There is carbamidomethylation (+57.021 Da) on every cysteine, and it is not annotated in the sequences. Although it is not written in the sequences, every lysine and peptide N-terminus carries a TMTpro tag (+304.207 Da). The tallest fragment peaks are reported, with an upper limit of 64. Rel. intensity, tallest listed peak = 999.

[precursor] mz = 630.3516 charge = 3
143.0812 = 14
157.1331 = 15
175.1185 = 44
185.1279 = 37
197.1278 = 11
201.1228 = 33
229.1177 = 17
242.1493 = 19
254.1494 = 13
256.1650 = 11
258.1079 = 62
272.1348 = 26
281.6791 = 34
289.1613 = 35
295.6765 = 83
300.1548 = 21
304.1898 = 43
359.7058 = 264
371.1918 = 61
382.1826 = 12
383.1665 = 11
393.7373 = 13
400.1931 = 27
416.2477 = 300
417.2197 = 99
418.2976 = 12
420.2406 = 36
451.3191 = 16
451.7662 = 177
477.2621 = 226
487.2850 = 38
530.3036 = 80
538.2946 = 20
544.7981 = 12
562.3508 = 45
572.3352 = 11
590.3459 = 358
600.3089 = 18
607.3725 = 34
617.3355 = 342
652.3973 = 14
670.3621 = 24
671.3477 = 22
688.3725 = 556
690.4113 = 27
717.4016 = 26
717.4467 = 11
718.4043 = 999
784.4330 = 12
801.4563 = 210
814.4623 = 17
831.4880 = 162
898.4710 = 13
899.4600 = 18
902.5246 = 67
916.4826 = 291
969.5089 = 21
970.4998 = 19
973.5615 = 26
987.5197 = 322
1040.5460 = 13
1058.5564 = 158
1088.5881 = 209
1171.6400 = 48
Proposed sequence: DGLQLAADIASLQNR (0.99)
Error: -0.5 ppm
Explained intensity: 81%
Protein match: Vacuolar ATPase assembly protein VMA22 (VMA22, Q96NT0)
Species: Homo sapiens
Precursor neutral mass: 1888.033 Da
Stretches of unproven order: none
Annotated peaks:
mz,ion
143.08,int AA
157.13,int LA-CO
175.12,y1
185.13,int LA
201.12,int SL
229.12,int DI
242.15,int LQ
256.17,int LAA
258.11,int AAD
272.13,y2-NH3
289.16,y2
300.15,int ADI
371.19,int LAAD
400.19,y3-NH3
417.22,y3
420.24,b1
477.26,b2
530.30,y4
562.35,a3
572.34,b3-H2O
590.35,b3
600.31,y5-NH3
617.34,y5
670.36,y6-H2O
671.35,y6-NH3
688.37,y6
690.41,a4
718.40,b4
784.43,y7-NH3
801.46,y7
814.46,b5-NH3
831.49,b5
898.47,y8-H2O
899.46,y8-NH3
902.52,b6
916.48,y8
969.51,y9-H2O
970.50,y9-NH3
973.56,b7
987.52,y9
1040.55,y10-H2O
1058.56,y10
1088.59,b8
1171.64,y11

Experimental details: Taxon: Homo sapiens. The study asks how threonine and the tRNA t6A-modifying enzyme YRDC support elevated translation in glioblastoma stem cells. Proteomes of patient-derived glioblastoma stem cells grown in control or threonine-altered medium were compared using multiplexed TMTpro labelling. Proteins were digested with trypsin. Which instrument and fragmentation? Orbitrap Fusion Lumos and HCD.